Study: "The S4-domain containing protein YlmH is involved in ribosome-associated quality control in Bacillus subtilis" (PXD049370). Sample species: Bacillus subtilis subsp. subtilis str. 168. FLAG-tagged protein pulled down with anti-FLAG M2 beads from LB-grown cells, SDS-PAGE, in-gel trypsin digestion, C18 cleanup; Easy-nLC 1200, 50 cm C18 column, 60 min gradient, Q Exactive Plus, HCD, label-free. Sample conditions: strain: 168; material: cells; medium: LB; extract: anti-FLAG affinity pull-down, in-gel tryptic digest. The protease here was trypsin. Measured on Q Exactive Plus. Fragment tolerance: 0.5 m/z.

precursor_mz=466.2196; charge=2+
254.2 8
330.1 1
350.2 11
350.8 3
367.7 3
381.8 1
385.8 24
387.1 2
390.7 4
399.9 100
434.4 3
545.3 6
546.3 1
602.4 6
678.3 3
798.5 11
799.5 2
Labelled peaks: 254.2 b2+ | 350.2 b7++ | 387.1 y4+ | 399.9 b8++ | 545.3 b5+ | 546.3 b5+ isotope | 602.4 b6+ | 678.3 y7+ | 798.5 b8+ | 799.5 b8+ isotope
Peptide candidates: {"RPGSM(ox)GPVD": "99%"}
Monoisotopic mass: 930.4229 Da | Precursor error: +1.9 ppm | Cleavages seen: 5 of 8 | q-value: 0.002 | Neutral mass: 930.425 Da | Termini: one end was not made by the enzyme